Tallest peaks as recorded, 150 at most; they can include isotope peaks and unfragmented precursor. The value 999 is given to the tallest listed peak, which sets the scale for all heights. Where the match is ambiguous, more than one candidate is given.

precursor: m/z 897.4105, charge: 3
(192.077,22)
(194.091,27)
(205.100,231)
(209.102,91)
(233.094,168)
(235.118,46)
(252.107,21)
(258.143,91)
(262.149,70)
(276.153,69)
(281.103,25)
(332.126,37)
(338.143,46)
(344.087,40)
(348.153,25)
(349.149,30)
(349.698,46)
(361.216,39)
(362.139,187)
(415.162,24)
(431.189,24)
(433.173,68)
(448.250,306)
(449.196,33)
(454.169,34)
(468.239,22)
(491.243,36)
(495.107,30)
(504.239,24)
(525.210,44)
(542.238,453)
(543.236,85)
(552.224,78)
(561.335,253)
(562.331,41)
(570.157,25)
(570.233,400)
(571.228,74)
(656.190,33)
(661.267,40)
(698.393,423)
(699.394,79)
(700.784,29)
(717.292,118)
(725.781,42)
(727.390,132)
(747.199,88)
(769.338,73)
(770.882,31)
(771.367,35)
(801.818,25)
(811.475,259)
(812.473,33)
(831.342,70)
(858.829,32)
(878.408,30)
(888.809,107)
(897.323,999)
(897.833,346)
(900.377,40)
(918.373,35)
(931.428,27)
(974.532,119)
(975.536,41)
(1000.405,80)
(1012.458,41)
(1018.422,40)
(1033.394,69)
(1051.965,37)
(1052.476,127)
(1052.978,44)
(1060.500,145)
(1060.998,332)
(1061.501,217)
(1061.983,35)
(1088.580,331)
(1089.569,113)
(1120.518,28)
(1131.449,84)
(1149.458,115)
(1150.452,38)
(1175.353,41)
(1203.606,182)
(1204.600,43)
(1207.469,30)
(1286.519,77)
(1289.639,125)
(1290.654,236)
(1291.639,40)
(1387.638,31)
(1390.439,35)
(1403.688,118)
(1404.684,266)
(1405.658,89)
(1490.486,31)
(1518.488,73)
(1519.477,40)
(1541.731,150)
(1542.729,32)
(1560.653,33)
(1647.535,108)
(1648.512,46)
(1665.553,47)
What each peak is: 262.15 -> y2 | 361.22 -> y3 | 448.25 -> y4 | 561.34 -> y5 | 698.39 -> y6 | 349.70 -> y6++ | 811.48 -> y7 | 974.53 -> y8 | 1088.58 -> y9 | 1203.61 -> y10 | 1290.65 -> y11 | 1404.68 -> y12 | 1541.73 -> y13 | 771.37 -> y13++ | 1012.46 -> y17++ | 1061.00 -> y18++ | 233.09 -> b2 | 362.14 -> b3 | 433.17 -> b4 | 570.23 -> b5 | 1018.42 -> b9 | 1149.46 -> b10 | 1286.52 -> b11 | 700.78 -> b12++ | 801.82 -> b14++ | 858.83 -> b15++ | 1387.64 -> y12-NH3 | 878.41 -> y15-H2O++ | 1051.97 -> y18-H2O++ | 1052.48 -> y18-NH3++ | 1120.52 -> y19-H2O++ | 415.16 -> b4-H2O | 552.22 -> b5-H2O | 1000.41 -> b9-H2O | 1131.45 -> b10-H2O | 205.10 -> a2 | 542.24 -> a5 | 209.10 -> int. AH | 235.12 -> int. HP | 252.11 -> int. HN | 332.13 -> int. MEA | 338.14 -> int. EAH | 348.15 -> int. PYS | 454.17 -> int. HNSN[+0.9840] | 699.39 -> y6 13C | 812.47 -> y7 13C | 975.54 -> y8 13C | 1052.98 -> y18-NH3++ 13C | 1061.50 -> y18++ 13C | 1150.45 -> b10 13C | 1204.60 -> y10 13C | 1542.73 -> y13 13C
Best hit: TMEAHPYSTMHNSN[+0.9840]NYLHLSVSR
Est. probability: 0.90
Other candidates: TMEAHPYSTMHNSNN[+0.9840]YLHLSVSR - 0.05
Too few site-determining ions to place the modification firmly.
Modified residues: deamidation on N14; Elemental formula: C114H172N34O38S2; Theoretical neutral mass: 2689.2013 Da; Precursor neutral mass: 2689.210 Da; Order not fixed by the main ion series: T1-M2, Y7-T9, S22-R23

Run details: Proteolytic enzyme: trypsin. The mass spectrometer used for acquisition was Q Exactive Plus.